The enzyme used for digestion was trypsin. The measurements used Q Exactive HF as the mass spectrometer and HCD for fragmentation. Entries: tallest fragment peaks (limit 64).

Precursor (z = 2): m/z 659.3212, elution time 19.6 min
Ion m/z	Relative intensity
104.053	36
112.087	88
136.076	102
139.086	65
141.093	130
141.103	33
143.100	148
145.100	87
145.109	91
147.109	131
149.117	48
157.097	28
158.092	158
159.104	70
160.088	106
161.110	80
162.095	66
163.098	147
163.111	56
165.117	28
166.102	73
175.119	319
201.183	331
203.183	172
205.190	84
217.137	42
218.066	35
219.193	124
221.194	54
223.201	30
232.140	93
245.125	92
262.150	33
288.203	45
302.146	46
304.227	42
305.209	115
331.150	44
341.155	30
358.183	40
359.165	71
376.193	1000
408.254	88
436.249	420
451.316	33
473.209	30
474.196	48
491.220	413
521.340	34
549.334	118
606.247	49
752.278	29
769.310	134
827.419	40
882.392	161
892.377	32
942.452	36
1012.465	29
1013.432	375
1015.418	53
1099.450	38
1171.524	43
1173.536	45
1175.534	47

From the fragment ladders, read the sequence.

Precursor m/z 659.3212 at 2+ works out to 1316.628 Da neutral mass.

We read the y series from the C-terminus, starting from water plus a proton (19.018):
y1 175.119: +156.101 = R
y2 262.150: +87.031 = S
y ion 376.193: +114.043 = maybe N, or G + G
y ion 491.220: +115.027 = D
y ion 606.247: +115.027 = D
y ion 769.310: +163.063 = Y
y ion 882.392: +113.082 = L/I
Final y -> MH+: 435.24 = M with the terminal +304.21

b series | from N-terminus | start H+ (1.007):
b1 436.249: +435.242 = M with the terminal +304.21
b2 549.334: +113.085 = L/I
b4 827.419: +278.085 = a gap that fits D + Y, or M + M(+15.99) (order open)
b5 942.452: +115.033 = D

From these steps alone: (itraq8)-MLYDD<gap 114.043>SR. Any L could be I.

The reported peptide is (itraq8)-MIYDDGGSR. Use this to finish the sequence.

GG accounts for the 114.043 gap (calc. 114.043).
Peptide mass: 1316.634 Da (calculated).

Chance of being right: 99%
Interpreted peaks: y4+ 376.193, b1+ 436.249, y5+ 491.220, y1+ 175.119, y8+ 882.392, y1-NH3+ 158.092, y7+ 769.310, b2+ 549.334, Y immonium 136.076, y2-NH3+ 245.125, a1+ 408.254, R-NH3 immonium 112.087, y4-NH3+ 359.165, y6+ 606.247, y5-NH3+ 474.196, y3-NH3+ 302.146, y4-H2O+ 358.183, b4+ 827.419, M immonium 104.053, b5+ 942.452, a2+ 521.340, y2+ 262.150, y5-H2O+ 473.209, y7-NH3+ 752.278